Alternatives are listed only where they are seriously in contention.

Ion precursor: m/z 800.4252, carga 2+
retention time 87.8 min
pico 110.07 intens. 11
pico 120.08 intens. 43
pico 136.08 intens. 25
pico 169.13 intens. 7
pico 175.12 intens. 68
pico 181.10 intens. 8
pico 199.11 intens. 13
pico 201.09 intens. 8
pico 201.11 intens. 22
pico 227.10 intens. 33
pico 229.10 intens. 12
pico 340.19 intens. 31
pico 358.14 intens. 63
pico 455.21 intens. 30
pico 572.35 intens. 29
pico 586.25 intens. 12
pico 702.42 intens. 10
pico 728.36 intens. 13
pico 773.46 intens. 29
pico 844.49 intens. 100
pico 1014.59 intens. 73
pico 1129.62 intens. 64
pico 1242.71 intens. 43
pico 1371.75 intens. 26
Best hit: MPELDGIAATEAIIR
Certainty: very high
Modified residues: none | Calculated monoisotopic mass: 1598.8338 Da | Precursor mass error: +1.3 ppm | Intensity explained: 82% | Order not fixed by the main ion series: M1-P2, G6-I7, T10-I14
Ions assigned: 844.49 (y8), 1014.59 (y10), 175.12 (y1), 1129.62 (y11), 358.14 (b3), 1242.71 (y12), 227.10 (int. PE), 340.19 (int. PEL), 455.21 (int. PELD), 773.46 (y7), 1371.75 (y13), 201.11 (a2), 199.11 (int. PE-CO), 229.10 (b2), 586.25 (b5), 702.42 (y6), 201.09 (int. EA)

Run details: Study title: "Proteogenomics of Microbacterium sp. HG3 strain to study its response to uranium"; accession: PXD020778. The material is from Microbacterium sp. Sample conditions: strain: HG3. The enzyme used for digestion was trypsin. Analysis was carried out on Q Exactive HF.